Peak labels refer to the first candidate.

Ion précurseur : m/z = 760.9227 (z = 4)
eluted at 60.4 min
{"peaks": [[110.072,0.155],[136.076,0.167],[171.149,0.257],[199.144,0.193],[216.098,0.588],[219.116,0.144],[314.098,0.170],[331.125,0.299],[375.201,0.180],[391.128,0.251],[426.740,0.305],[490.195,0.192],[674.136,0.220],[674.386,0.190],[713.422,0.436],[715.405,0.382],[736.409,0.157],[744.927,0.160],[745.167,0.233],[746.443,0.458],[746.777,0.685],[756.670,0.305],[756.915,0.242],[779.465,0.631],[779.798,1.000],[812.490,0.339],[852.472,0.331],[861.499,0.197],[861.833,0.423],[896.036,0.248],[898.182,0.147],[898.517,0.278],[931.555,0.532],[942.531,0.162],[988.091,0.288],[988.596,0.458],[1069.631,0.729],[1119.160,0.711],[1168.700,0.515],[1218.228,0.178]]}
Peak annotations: 110.072 imm(H), 136.076 imm(Y), 171.149 internal VV-CO, 199.144 internal VV, 216.098 b2, 314.098 b3-NH3, 331.125 b3, 375.201 y3, 391.128 internal DQM(ox), 426.740 y7++, 490.195 internal DQM(ox)V, 713.422 y19+++, 715.405 y6, 744.927 p-CH4SO++++, 746.443 y20+++, 746.777 y20+++ iso1, 756.670 p-NH3++++, 756.915 p-NH3++++ iso1, 779.465 y21+++, 779.798 y21+++ iso1, 812.490 y22+++, 852.472 y7, 861.499 y23+++, 861.833 y23+++ iso1, 896.036 y16++, 931.555 y17++, 942.531 y25+++, 988.091 y18++, 988.596 y18++ iso1, 1069.631 y19++, 1119.160 y20++, 1168.700 y21++, 1218.228 y22++
Plausible peptides: {"TNDQM(ox)VVVYLASLIRSVVALHNLINNK": 0.99}
Modifications: oxidation on M5
Chemical formula: C134H226N38O40S
Precursor error: +2.6 ppm
Matched intensity: 90%
Backbone bonds with an ion: 13 of 26
Protein match: 26S proteasome non-ATPase regulatory subunit 7 (PSMD7, P51665)
Location: 253-279
Taxon: Homo sapiens
Precursor neutral mass: 3039.662 Da

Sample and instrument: The origin of the sample is Homo sapiens. The proteins underwent trypsin digestion. MS2 fragmentation method: HCD.